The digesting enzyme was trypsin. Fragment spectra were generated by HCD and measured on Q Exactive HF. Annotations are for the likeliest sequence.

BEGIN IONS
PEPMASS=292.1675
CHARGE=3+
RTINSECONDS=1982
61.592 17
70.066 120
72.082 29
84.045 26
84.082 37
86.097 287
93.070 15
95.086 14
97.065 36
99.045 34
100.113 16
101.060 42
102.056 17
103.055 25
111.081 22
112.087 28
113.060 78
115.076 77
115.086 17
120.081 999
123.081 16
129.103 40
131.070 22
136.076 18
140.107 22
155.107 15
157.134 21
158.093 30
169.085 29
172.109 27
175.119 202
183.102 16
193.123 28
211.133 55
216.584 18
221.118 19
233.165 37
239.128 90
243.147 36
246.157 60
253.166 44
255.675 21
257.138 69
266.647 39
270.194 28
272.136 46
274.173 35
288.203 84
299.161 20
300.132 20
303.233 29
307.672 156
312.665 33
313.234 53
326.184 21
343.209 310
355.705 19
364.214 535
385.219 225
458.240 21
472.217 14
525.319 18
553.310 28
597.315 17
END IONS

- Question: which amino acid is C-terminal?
  Arginine, R.

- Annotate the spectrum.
  175.119 y1 +R
246.157 y2 +A
343.209 y3 +P
172.109 y3^2
458.240 y4 +D
307.672 y5^2 +R
364.214 y6^2 +L
266.647 b4^2
158.093 y1-17
326.184 y3-17
597.315 y5-17
299.161 y5-17^2
355.705 y6-17^2
243.147 b2-18
233.165 a2
270.194 internal LR
272.136 internal RD
385.219 internal LRD
70.066 Imm-P
86.097 Imm-L/I
112.087 Imm-R-17
120.081 Imm-F

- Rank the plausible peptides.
  - FLRDPAR, firm, 99%

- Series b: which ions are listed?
  b4.

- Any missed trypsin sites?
  1 in total, after R3.

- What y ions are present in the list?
  y1, y2, y3, y4, y5 and y6.